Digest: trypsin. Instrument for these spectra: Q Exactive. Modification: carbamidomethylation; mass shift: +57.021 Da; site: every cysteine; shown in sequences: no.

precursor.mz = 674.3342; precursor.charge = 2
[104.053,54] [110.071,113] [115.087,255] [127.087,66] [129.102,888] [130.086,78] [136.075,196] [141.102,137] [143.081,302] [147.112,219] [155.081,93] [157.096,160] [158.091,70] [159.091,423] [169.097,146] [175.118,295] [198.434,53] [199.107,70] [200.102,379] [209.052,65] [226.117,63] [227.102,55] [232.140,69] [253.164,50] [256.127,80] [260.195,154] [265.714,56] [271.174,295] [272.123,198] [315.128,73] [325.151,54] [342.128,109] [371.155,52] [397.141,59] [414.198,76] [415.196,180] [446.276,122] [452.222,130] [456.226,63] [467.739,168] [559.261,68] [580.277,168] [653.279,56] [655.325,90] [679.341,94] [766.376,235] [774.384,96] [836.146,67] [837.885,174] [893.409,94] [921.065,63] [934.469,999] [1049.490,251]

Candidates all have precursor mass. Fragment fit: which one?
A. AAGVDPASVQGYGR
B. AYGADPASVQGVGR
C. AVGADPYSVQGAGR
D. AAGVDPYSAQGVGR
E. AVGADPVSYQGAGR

Candidate A: AAGVDPASVQGYGR. Matched b and y ions by option: 12 for A, 2 for B, 6 for C, 8 for D and 6 for E.

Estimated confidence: 99%
Peak labels: 115.087 a2 | 129.102 internal GV-CO | 136.075 immonium Y | 141.102 internal PA-CO | 143.081 b2 | 157.096 internal GV | 158.091 y1-NH3 | 169.097 internal PA | 175.118 y1 | 200.102 b3 | 232.140 y2 | 256.127 internal PAS | 272.123 internal GVD | 371.155 internal DPAS | 414.198 b5 | 452.222 y4 | 467.739 y9(2+) | 580.277 y5 | 679.341 y6 | 766.376 y7 | 934.469 y9 | 1049.490 y10